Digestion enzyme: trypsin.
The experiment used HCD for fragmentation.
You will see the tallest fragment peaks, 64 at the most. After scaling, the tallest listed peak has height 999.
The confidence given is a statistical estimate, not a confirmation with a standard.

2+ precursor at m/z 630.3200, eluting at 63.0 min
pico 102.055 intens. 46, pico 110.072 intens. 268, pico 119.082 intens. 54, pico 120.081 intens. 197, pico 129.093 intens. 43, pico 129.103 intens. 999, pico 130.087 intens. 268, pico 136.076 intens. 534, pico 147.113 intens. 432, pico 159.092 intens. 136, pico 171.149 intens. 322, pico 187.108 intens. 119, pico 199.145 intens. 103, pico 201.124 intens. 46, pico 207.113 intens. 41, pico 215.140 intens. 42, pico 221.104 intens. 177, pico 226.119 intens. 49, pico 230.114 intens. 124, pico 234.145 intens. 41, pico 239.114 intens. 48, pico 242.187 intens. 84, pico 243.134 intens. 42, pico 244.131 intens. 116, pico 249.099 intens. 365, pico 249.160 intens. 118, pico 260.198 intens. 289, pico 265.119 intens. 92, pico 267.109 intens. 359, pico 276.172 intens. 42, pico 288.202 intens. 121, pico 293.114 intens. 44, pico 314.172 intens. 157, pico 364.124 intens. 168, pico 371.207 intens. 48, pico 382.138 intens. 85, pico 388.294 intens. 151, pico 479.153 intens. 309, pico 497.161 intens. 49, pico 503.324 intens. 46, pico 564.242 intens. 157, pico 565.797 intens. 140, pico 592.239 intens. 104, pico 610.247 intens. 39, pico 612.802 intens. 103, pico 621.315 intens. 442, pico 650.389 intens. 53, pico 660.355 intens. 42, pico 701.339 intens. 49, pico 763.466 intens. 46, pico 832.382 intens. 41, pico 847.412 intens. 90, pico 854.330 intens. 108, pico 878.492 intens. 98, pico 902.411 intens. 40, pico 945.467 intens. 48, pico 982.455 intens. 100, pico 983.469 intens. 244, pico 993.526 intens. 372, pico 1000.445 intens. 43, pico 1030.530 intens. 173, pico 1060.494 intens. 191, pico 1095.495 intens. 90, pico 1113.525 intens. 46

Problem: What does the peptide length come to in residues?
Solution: Number of residues: 10.

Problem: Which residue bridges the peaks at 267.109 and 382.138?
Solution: The match is aspartate (D): gap 115.029, residue mass 115.027.

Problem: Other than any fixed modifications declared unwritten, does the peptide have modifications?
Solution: No, none.

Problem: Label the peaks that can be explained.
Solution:
m/z 129.10: y1-H2O
m/z 621.32: precursor-H2O²⁺
m/z 147.11: y1
m/z 993.53: y8
m/z 249.10: b2-H2O
m/z 267.11: b2
m/z 479.15: b4-H2O
m/z 260.20: y2
m/z 130.09: y1-NH3
m/z 110.07: immonium H
m/z 120.08: immonium F
m/z 364.12: b3-H2O
m/z 388.29: y3
m/z 565.80: y9²⁺
m/z 244.13: int DK
m/z 854.33: b7-H2O
m/z 592.24: b5-H2O
m/z 878.49: y7
m/z 382.14: b3
m/z 242.19: y2-H2O
m/z 650.39: y5
m/z 497.16: b4
m/z 239.11: a2
m/z 763.47: y6
m/z 503.32: y4
m/z 102.06: a1
m/z 1113.53: b9
m/z 1000.45: b8
m/z 610.25: b5

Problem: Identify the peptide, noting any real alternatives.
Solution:
- EHDDIFDKLK	secure